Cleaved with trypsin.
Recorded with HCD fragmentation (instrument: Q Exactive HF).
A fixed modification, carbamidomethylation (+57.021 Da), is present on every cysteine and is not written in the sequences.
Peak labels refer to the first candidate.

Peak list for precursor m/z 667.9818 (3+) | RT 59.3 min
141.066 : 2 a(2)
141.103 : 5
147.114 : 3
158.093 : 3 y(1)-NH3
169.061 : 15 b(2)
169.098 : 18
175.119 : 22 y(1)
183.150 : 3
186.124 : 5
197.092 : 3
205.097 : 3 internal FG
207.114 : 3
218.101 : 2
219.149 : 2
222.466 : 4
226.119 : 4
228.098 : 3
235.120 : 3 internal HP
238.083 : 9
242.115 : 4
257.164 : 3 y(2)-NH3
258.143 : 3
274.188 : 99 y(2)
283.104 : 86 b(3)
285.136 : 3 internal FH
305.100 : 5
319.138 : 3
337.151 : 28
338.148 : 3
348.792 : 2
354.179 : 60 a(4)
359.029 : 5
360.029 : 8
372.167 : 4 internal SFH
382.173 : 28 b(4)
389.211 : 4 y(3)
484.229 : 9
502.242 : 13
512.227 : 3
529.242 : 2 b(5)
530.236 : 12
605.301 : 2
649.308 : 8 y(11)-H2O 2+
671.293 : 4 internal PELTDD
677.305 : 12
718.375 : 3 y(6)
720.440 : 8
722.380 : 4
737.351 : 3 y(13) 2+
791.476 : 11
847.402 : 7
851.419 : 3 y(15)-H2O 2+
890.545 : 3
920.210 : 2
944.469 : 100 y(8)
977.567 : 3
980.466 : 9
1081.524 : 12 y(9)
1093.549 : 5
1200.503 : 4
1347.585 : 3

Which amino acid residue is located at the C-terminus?
R = arginine.

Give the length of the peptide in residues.
18 residues.

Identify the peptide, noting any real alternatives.
[Gln->pyro-Glu]-QGNVFGTSFHPELTDDVR
Confidence: 99%
Other possibilities: none in contention

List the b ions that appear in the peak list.
b2, b3, b4 and b5.

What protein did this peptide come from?
glutaminase (SMACR_04670, A0A8S8ZTD2), residues 252 to 269.

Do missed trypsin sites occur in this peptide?
Missed cleavages: none.

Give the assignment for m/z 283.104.
m/z: 283.104 | Ion: b(3) | Description: the first 3 residues (QGN), charge 1+